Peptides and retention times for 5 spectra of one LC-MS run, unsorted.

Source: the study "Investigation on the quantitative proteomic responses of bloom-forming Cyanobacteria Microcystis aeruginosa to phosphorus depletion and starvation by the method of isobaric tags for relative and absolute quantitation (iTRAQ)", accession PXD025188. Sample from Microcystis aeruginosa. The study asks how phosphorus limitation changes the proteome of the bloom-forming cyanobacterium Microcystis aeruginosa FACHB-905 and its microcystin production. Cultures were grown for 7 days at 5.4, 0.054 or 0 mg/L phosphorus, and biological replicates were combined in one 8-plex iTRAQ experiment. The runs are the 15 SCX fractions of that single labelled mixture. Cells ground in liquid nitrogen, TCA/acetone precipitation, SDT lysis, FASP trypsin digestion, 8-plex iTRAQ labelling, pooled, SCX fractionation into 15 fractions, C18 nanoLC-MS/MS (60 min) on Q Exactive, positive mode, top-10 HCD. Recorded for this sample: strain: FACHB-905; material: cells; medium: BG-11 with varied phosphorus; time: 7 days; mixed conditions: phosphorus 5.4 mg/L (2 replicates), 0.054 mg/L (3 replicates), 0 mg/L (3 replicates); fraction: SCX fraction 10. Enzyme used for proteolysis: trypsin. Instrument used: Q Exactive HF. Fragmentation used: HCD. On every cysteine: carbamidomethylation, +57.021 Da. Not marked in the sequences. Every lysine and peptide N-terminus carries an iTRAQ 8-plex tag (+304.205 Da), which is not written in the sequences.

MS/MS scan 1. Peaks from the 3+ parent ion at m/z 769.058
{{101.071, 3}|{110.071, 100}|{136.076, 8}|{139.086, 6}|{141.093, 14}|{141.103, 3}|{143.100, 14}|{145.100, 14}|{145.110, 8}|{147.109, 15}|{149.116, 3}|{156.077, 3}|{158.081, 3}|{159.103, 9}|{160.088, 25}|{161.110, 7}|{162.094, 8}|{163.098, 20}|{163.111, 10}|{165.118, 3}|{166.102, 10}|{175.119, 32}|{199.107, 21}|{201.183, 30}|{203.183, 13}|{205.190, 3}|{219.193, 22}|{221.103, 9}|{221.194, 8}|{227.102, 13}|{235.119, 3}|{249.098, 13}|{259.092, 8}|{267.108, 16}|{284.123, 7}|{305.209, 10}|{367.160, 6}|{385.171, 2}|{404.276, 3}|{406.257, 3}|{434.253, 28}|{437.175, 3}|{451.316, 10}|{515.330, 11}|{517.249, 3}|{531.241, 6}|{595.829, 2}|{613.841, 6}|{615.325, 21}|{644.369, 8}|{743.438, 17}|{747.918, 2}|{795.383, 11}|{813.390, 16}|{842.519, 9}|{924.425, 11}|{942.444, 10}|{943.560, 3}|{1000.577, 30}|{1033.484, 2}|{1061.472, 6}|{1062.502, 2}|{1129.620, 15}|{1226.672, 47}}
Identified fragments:
m/z 101.071: immonium Q
m/z 110.071: immonium H
m/z 136.076: immonium Y
m/z 175.119: y1
m/z 199.107: int(PE-CO)
m/z 227.102: int(PE)
m/z 235.119: int(HP)
m/z 249.098: int(EH-H2O)
m/z 267.108: int(EH)
m/z 284.123: int(PEG)
m/z 385.171: int(PEGT)
m/z 406.257: a1
m/z 434.253: b1
m/z 515.330: y4
m/z 531.241: b6-H2O++
m/z 613.841: y11++
m/z 644.369: y5
m/z 743.438: y6
m/z 795.383: b4-H2O
m/z 813.390: b4
m/z 842.519: y7
m/z 924.425: b5-H2O
m/z 942.444: b5
m/z 943.560: y8
m/z 1000.577: y9
m/z 1061.472: b6-H2O
m/z 1129.620: y10
m/z 1226.672: y11
Leading candidate: EYTDEHPEGTVVEQLVR
Assignment confidence: 0.99
Also possible: none found
Recorded at 27.4 min

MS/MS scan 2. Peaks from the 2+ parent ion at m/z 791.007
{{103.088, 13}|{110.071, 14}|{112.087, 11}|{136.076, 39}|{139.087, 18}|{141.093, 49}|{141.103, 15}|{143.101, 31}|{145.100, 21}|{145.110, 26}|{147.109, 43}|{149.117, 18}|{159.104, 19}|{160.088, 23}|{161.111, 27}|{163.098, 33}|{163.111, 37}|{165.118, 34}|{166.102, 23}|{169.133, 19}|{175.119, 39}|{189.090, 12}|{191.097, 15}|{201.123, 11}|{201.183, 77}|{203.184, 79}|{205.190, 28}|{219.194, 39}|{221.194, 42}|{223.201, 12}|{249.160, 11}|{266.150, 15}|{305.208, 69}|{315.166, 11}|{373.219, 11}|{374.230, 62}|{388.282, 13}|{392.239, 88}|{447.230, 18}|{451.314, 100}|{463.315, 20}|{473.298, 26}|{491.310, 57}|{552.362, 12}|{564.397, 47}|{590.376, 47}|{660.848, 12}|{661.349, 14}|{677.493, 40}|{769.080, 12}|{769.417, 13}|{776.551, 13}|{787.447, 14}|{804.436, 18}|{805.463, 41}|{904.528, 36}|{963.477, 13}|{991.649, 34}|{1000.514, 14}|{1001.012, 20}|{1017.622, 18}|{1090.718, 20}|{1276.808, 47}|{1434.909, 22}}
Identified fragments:
m/z 305.208: whole tag
m/z 315.166: int(VSQ)
m/z 392.239: b1
m/z 451.314: y1
m/z 463.315: a2
m/z 473.298: b2-H2O
m/z 491.310: b2
m/z 564.397: y2
m/z 590.376: b3
m/z 677.493: y3
m/z 776.551: y4
m/z 787.447: b5-H2O
m/z 805.463: b5
m/z 904.528: b6
m/z 991.649: y6
m/z 1017.622: b7
m/z 1090.718: y7
Leading candidate: SVVSQVILK
Assignment confidence: 0.99
Also possible: none found
Recorded at 28.8 min

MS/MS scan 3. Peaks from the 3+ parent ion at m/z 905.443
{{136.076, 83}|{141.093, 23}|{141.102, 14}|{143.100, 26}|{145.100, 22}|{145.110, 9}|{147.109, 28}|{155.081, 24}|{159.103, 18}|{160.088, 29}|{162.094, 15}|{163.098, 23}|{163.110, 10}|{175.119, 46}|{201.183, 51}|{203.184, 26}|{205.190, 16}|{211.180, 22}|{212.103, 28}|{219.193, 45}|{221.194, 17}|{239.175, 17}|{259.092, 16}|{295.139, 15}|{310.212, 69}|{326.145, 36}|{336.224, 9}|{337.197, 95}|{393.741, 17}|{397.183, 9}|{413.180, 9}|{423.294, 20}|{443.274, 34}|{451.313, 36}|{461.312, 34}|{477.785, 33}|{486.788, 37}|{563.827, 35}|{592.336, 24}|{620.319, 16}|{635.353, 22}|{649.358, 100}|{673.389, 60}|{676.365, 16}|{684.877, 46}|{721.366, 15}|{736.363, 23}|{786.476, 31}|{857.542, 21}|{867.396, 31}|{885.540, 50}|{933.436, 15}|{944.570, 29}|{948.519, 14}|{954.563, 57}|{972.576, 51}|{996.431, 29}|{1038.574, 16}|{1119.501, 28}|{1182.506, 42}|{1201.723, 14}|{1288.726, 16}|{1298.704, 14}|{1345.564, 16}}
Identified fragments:
m/z 136.076: immonium Y
m/z 155.081: int(PG)
m/z 175.119: y1
m/z 212.103: int(PGG)
m/z 259.092: int(EE)
m/z 326.145: int(PGGN)
m/z 337.197: b3++
m/z 393.741: b4++
m/z 397.183: int(PGGNA)
m/z 443.274: b5++
m/z 461.312: b1
m/z 477.785: b6-H2O++
m/z 486.788: b6++
m/z 563.827: b8++
m/z 592.336: b9++
m/z 620.319: y5
m/z 649.358: b10++
m/z 673.389: b3
m/z 676.365: b11-NH3++
m/z 684.877: b11++
m/z 721.366: y6
m/z 786.476: b4
m/z 857.542: a5
m/z 885.540: b5
m/z 933.436: y8-CH4SO
m/z 954.563: b6-H2O
m/z 972.576: b6
m/z 1119.501: y10-CH4SO
Leading candidate: RPDIVSPGGNAYGEEM[Oxidation]TATCLR
Assignment confidence: 0.99
Also possible: none found
Recorded at 30.7 min

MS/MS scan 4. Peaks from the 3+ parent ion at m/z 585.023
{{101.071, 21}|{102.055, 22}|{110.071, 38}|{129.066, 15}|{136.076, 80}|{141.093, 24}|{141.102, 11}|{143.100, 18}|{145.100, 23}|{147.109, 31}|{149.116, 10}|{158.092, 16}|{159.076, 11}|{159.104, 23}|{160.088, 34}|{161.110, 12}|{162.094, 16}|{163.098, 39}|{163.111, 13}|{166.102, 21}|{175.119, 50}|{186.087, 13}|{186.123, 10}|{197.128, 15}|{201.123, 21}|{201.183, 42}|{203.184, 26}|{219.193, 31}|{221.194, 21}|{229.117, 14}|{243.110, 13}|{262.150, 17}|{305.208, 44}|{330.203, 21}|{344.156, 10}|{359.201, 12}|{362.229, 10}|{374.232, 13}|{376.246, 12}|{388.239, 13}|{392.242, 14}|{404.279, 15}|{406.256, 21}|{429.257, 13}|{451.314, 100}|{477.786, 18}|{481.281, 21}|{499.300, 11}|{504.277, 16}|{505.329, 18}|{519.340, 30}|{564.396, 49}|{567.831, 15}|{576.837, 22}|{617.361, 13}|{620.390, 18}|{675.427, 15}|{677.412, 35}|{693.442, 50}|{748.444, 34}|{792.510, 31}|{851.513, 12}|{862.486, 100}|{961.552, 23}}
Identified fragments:
m/z 102.055: immonium E
m/z 305.208: whole tag
m/z 344.156: int(TGAN)
m/z 388.239: y4-NH3++
m/z 406.256: b1
m/z 451.314: y1
m/z 519.340: b2
m/z 564.396: y2
m/z 620.390: b3
m/z 675.427: y3-H2O
m/z 677.412: b4
m/z 693.442: y3
m/z 748.444: b5
m/z 792.510: y4
m/z 862.486: b6
m/z 961.552: b7
Leading candidate: TLTGANVVELK
Assignment confidence: 0.99
Also possible: none found
Recorded at 28.1 min

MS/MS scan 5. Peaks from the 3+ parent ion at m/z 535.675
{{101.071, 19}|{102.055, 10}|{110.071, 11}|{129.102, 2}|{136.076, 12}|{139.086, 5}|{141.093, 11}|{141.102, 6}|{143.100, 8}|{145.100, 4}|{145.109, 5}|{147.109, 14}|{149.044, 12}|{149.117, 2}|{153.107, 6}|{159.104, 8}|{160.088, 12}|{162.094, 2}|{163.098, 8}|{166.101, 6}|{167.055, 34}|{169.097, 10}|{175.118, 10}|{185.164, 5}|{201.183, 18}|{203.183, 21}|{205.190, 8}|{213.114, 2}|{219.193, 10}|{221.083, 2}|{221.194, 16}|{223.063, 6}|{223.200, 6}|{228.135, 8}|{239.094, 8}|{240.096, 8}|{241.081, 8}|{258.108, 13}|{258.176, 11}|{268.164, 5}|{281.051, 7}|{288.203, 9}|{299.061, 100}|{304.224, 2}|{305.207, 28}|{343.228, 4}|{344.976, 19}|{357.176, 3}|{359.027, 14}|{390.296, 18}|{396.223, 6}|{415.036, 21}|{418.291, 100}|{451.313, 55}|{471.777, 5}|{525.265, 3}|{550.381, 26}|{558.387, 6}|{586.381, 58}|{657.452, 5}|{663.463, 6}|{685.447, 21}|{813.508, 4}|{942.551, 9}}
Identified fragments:
m/z 101.071: immonium Q
m/z 102.055: immonium E
m/z 268.164: int(PAV)
m/z 305.207: whole tag
m/z 357.176: int(VQE)
m/z 390.296: a1
m/z 396.223: int(PAVQ)
m/z 418.291: b1
m/z 451.313: y1
m/z 550.381: y2
m/z 558.387: a3
m/z 586.381: b3
m/z 657.452: a4
m/z 663.463: y3
m/z 685.447: b4
m/z 813.508: b5
m/z 942.551: b6
Leading candidate: IPAVQELVK
Assignment confidence: 0.99
Also possible: none found
Recorded at 32.2 min